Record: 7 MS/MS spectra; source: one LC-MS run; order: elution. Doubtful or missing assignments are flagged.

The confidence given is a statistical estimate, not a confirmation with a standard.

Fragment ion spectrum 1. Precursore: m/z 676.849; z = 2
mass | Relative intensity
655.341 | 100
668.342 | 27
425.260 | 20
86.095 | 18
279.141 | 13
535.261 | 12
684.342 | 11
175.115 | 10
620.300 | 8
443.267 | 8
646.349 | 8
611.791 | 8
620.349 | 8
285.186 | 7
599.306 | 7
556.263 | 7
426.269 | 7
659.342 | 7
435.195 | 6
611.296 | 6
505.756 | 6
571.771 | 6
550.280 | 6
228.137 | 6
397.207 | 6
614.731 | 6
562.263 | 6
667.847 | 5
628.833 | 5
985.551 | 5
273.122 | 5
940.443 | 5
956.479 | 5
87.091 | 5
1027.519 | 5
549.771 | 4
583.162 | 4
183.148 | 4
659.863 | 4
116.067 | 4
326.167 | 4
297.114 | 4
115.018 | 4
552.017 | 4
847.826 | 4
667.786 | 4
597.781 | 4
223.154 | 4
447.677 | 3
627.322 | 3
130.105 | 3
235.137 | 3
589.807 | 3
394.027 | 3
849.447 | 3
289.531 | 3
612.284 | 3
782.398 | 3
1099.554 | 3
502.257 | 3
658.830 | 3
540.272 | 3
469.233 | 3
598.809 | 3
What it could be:
1. LPDATK(+43.01)GSDHLR [85%]
Modifications: carbamylation on K6
Stretches of unproven order: T5-K6, S8-D9, H10-L11
Fragment annotation: L/I immonium (86.095), y1 (175.115), a2 (183.148), b3 (326.167), b4 (397.207), y3 (425.260), y9-17^2 (505.756), y10^2 (571.771), y11-18^2 (611.296), y11-17^2 (611.791), y11^2 (620.300), y5 (627.322), precursor-18^2 (667.847), precursor-17^2 (668.342), y6 (684.342), y8 (956.479), y9 (1027.519)

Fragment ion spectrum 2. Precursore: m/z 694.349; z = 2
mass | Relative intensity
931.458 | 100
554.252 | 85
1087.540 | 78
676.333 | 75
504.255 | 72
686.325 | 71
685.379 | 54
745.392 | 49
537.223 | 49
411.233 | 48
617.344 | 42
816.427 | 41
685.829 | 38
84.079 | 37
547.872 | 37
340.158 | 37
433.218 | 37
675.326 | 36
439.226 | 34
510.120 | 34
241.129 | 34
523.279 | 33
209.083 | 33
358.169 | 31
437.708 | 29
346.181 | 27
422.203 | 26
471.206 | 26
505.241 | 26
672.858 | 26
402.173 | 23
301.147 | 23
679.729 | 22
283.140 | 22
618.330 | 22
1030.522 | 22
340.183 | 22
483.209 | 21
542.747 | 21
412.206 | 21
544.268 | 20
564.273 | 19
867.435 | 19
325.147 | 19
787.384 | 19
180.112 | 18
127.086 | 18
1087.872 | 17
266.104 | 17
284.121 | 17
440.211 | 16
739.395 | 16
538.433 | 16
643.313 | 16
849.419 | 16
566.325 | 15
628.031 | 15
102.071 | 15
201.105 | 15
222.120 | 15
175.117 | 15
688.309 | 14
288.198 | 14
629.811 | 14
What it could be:
1. EK(+43.01)GVDAQIASGGGR [75%]
2. (+43.01)-EKGVDAQIASGGGR [10%]
Localization is not certain.
Fragment annotation, assuming the first: y1 (175.117), b2-18 (283.140), b2-17 (284.121), b2 (301.147), b3-18 (340.158), y4 (346.181), b3 (358.169), y5 (433.218), b4-18 (439.226), b4-17 (440.211), y6 (504.255), y12^2 (544.268), b5-18 (554.252), y7 (617.344), b6 (643.313), precursor-17^2 (685.829), y8 (745.392), y9 (816.427), b8-17 (867.435), y10 (931.458), y11 (1030.522), y12 (1087.540)

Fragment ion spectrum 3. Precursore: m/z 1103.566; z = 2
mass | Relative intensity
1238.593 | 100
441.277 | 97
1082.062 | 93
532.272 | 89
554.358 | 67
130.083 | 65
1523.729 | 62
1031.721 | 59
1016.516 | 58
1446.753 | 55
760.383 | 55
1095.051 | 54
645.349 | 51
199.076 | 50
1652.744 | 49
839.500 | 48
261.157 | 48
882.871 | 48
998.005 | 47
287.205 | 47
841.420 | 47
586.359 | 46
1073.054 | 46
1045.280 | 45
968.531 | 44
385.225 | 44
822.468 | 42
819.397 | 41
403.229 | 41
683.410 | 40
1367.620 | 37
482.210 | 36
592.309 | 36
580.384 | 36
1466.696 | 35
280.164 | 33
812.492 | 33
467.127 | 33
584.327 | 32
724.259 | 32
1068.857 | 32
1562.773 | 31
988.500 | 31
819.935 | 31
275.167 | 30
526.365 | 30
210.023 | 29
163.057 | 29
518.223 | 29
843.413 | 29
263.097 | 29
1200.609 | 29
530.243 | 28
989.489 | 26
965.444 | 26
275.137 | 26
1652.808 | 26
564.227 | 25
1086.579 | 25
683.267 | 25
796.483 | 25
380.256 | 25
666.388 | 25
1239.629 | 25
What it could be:
1. VLGK(+43.01)LEGVESYDIDIEQQK [70%]
2. (+43.01)-VLGKLEGVESYDIDIEQQK [20%]
Localization is not certain.
Fragment annotation, assuming the first: y2 (275.167), y3 (403.229), b4 (441.277), y4 (532.272), b5 (554.358), y5 (645.349), b6-17 (666.388), b6 (683.410), y6 (760.383), b8-17 (822.468), b8 (839.500), b9 (968.531), y8 (988.500), precursor-17^2 (1095.051), b11-18 (1200.609), y10 (1238.593), y11 (1367.620), b13 (1446.753), y12 (1466.696), y13 (1523.729), y14 (1652.744)

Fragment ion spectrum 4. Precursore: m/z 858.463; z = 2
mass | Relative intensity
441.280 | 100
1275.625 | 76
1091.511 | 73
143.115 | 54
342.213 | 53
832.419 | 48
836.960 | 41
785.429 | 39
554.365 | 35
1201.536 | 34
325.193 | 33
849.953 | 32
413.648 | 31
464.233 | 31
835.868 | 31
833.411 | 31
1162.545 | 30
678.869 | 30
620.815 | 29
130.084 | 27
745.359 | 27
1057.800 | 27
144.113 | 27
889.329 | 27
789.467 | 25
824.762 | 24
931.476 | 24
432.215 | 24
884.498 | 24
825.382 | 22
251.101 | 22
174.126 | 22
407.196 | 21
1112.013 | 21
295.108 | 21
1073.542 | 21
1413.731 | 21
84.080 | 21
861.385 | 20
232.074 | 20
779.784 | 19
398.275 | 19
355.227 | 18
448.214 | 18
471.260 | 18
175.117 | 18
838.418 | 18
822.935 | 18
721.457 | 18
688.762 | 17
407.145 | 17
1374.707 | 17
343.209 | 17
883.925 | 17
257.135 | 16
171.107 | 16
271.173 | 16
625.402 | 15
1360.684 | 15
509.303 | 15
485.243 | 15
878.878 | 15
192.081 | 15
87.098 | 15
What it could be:
1. (+43.01)-GLKVIAC(+57.02)VGETLEQR [50%]
2. GLK(+43.01)VIAC(+57.02)VGETLEQR [35%]
Localization is not certain.
Fragment annotation, assuming the first: K-17 immonium (84.080), y1 (175.117), b3-17 (325.193), b3 (342.213), y3 (432.215), b4 (441.280), b9^2 (471.260), b5 (554.365), b6 (625.402), b7 (785.429), y7 (832.419), precursor-17^2 (849.953), b8 (884.498), y8 (931.476), y9 (1091.511), y10 (1162.545), y11 (1275.625), y12 (1374.707), b13 (1413.731)

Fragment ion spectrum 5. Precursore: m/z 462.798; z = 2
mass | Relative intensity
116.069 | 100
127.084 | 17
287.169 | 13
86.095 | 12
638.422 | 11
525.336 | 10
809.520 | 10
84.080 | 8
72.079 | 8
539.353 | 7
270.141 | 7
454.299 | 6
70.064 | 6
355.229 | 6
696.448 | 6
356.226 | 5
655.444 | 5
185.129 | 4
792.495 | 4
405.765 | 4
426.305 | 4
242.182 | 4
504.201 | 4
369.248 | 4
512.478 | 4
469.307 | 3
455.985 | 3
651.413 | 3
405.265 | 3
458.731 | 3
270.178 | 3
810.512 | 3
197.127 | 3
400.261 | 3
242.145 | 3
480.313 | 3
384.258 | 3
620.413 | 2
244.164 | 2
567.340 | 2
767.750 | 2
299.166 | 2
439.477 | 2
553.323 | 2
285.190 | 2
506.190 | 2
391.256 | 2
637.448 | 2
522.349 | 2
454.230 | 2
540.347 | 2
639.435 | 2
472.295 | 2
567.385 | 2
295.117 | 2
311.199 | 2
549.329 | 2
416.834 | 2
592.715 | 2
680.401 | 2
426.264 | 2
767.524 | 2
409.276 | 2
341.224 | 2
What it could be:
1. VGLALALK(+43.01)P [90%]
Modifications: carbamylation on K8
Stretches of unproven order: V1-L3
Fragment annotation: P immonium (70.064), V immonium (72.079), L/I immonium (86.095), y1 (116.069), internal LA (185.129), a3 (242.182), y2-17 (270.141), b3 (270.178), internal LK(+43.01) (285.190), y2 (287.169), b4 (341.224), internal GLAL (355.229), internal ALK(+43.01) (356.226), internal LALA (369.248), y3 (400.261), b8^2 (405.265), a5 (426.305), b5 (454.299), internal LALK(+43.01) (469.307), b6 (525.336), y5-17 (567.340), b7-18 (620.413), b7 (638.422), b8-17 (792.495), b8 (809.520)

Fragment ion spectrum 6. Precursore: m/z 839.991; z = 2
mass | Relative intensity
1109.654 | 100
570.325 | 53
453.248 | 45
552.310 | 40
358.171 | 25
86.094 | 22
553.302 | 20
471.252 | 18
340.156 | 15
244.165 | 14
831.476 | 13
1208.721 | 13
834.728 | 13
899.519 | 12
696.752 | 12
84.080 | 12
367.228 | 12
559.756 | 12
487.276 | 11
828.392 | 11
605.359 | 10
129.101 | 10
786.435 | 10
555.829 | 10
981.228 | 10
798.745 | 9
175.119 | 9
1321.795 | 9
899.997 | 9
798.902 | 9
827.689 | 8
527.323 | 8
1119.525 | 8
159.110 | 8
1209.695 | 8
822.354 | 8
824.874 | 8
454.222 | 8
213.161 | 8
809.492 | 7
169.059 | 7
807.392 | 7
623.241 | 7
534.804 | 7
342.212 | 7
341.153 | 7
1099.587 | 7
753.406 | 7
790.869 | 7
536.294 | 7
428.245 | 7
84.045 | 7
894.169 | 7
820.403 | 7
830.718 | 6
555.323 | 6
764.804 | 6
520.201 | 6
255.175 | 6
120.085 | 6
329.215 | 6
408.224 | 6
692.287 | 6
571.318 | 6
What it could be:
1. (+43.01)-EGKLVPLLTEAGALPK [20%]
2. EGK(+43.01)LVPLLTEAGALPK [20%]
Localization is not certain.
Fragment annotation, assuming the first: E-18 immonium (84.045), K-17 immonium (84.080), y1-18 (129.101), internal LV (213.161), y2 (244.165), b3 (358.171), b4-18 (453.248), b4 (471.252), b5-18 (552.310), b5-17 (553.302), b5 (570.325), y8 (786.435), precursor-17^2 (831.476), y9 (899.519), y11 (1109.654), y12 (1208.721), y13 (1321.795)

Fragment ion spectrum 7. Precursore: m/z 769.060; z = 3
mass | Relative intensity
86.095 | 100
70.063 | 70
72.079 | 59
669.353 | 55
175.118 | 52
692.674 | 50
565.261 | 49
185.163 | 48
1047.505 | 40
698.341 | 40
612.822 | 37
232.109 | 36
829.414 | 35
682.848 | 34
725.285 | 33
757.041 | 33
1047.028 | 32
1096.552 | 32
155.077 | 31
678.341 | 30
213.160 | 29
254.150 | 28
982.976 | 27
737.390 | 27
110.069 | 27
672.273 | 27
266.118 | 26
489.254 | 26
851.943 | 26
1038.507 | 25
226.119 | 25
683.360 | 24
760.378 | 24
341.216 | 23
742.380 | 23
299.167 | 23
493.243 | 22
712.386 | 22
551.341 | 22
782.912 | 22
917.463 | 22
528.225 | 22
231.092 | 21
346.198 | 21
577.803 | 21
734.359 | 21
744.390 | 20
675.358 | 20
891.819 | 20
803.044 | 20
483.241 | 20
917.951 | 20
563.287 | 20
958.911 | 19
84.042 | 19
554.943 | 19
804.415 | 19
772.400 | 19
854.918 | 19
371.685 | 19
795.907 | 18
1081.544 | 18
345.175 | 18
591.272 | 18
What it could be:
1. IVQMMTEIIPGLQGDLPANSR plus a sodium ion in place of a proton (+21.982 Da), site not determined [90%]
Fragment annotation: P immonium (70.063), V immonium (72.079), L/I immonium (86.095), y1 (175.118), a2 (185.163), b2 (213.160), b3 (341.216), y12^2 (612.822), y13^2 (669.353), y19^3 (698.341), y7 (772.400), y8 (829.414), y16^2 (851.943), y17^2 (917.463), y18^2 (982.976), y19-17^2 (1038.507), y19^2 (1047.028), b9 (1081.544), y20^2 (1096.552)

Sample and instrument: The sample was taken from Morus alba. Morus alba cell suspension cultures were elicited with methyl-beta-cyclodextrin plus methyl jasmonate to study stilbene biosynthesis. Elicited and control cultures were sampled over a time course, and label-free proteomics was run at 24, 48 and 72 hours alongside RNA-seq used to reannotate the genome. Sample details: material: suspension culture cells; extract: total protein, phenol extraction, tryptic digest. The sample was digested using trypsin. The instrument in this experiment was 6550 iFunnel Q-TOF LC/MS; ions were fragmented by CID.